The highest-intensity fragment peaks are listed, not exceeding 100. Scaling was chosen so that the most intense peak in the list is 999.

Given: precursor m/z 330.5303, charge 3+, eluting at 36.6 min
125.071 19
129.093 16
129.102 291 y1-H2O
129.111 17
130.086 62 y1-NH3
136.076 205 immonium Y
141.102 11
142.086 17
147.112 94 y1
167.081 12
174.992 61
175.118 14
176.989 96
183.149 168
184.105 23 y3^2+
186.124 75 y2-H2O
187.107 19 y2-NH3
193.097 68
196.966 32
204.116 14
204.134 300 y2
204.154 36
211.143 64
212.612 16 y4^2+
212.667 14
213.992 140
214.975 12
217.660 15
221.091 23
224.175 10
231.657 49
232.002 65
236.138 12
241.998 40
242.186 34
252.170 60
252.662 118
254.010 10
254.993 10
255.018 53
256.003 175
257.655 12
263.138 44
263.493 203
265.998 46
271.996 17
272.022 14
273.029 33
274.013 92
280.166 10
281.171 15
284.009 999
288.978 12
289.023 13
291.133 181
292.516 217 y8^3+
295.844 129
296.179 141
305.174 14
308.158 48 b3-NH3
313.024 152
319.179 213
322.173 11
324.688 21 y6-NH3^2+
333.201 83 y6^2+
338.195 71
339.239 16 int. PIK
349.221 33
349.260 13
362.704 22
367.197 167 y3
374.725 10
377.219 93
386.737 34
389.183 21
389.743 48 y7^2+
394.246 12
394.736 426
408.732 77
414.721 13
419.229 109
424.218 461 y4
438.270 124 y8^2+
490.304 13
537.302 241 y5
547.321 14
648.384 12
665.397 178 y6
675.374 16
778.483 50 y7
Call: NPIKIGYGK
Conf.: 99%
Precursor mass error: -1.5 ppm
Explained intensity: 36%
Measured neutral mass: 988.569 Da
Order not shown by the fragments: none

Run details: Material from Homo sapiens was analysed. Cleavage enzyme: trypsin. The technique used to fragment the peptides was HCD.